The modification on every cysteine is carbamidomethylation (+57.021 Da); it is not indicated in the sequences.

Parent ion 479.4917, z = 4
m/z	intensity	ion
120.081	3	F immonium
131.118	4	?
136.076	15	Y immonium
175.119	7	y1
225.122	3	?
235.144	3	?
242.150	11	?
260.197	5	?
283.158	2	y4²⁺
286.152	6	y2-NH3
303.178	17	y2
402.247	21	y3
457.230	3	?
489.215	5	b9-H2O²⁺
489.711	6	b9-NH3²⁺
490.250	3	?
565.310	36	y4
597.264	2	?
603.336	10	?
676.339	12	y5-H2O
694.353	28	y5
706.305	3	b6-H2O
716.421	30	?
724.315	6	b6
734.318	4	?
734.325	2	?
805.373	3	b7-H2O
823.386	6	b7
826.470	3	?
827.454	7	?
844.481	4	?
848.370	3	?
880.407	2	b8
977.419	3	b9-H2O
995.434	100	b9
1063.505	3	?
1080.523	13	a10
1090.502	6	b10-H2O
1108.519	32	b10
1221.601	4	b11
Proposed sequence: FNHSHTVGDLLEYVQR [secure]
Formula: C85H127N25O26
Precursor error: -0.4 ppm
Matched intensity: 77%
Measured neutral mass: 1913.938 Da
Order not fixed by the main ion series: F1-T6

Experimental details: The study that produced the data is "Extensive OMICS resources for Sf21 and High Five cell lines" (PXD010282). Organisms in this study: Spodoptera frugiperda and Trichoplusia ni. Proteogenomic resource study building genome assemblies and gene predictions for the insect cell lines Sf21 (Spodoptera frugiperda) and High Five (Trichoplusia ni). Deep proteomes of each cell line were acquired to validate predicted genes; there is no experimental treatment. Protease used: trypsin. Note that fragments of known charge are reported as if singly charged.